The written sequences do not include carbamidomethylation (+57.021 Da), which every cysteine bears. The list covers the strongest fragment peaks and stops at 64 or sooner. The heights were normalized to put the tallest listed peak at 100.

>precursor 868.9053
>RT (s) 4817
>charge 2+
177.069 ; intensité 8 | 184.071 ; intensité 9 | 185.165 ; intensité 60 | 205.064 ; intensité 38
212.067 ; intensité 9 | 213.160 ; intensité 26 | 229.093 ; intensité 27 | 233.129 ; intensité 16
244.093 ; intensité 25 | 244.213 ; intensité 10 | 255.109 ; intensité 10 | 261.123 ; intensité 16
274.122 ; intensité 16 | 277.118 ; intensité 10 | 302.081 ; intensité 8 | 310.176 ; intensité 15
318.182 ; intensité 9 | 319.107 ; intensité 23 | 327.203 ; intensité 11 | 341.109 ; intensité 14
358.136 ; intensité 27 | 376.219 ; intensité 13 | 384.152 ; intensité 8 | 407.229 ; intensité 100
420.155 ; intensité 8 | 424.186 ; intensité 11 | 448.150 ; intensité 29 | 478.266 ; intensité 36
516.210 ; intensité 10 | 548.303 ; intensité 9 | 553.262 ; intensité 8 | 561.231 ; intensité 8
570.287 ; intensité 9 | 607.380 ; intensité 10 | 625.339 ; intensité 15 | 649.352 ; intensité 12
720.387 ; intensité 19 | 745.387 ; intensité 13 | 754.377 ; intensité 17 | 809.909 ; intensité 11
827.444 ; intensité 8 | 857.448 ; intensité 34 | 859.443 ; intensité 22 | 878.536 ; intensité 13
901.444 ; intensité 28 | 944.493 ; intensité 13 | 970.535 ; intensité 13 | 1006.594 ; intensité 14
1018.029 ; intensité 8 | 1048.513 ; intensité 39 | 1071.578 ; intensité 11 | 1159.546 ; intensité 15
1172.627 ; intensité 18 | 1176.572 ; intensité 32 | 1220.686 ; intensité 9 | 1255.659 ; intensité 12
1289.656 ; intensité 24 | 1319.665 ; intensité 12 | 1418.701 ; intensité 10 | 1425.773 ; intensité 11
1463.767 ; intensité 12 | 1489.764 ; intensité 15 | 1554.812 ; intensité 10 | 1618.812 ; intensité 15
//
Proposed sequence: M(+15.99)GNELQFFEFAPYK, probability 0.99
Mods: oxidation on M1
Formula: C82H113N17O23S
Monoisotopic mass: 1735.7916 Da
Precursor error: +2.6 ppm
Bonds covered: 11 of 13
Species: Entamoeba histolytica
Observed mass: 1735.796 Da
Matched peaks: y2 at 310.176, y3 at 407.229, y4 at 478.266, y5 at 625.339, y6 at 754.377, y7 at 901.444, y8 at 1048.513, y9 at 1176.572, y10 at 1289.656, y11 at 1418.701, b2 at 205.064, b3 at 319.107, b4 at 448.150, b5 at 561.231, y9-17 at 1159.546, b3-64 at 255.109, b3-17 at 302.081, b4-64 at 384.152, a2 at 177.069, a4 at 420.155, int FFE at 424.186
Another precursor seems to contribute: VINNEFGIVEGLM(+15.99)TTIHATTATQK (3+), giving b2 at 213.160, b3 at 327.203, y3 at 376.219, y5 at 548.303, b5 at 570.287, y6 at 649.352, y7 at 720.387, y8 at 857.448, y9 at 970.535, y10 at 1071.578, y11 at 1172.627, y12 at 1319.665, y14 at 1489.764, y15 at 1618.812

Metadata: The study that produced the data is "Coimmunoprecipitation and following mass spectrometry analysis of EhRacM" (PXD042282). Taxon: Entamoeba histolytica HM-1:IMSS. The sample: strain: HM-1:IMSS; material: trophozoites; genotype: HA-EhRacM overexpression; treatment: DSP crosslinking; medium: BIS medium; extract: anti-HA co-immunoprecipitation eluate. The proteins underwent trypsin digestion. Note that the instrument was Orbitrap Fusion Lumos.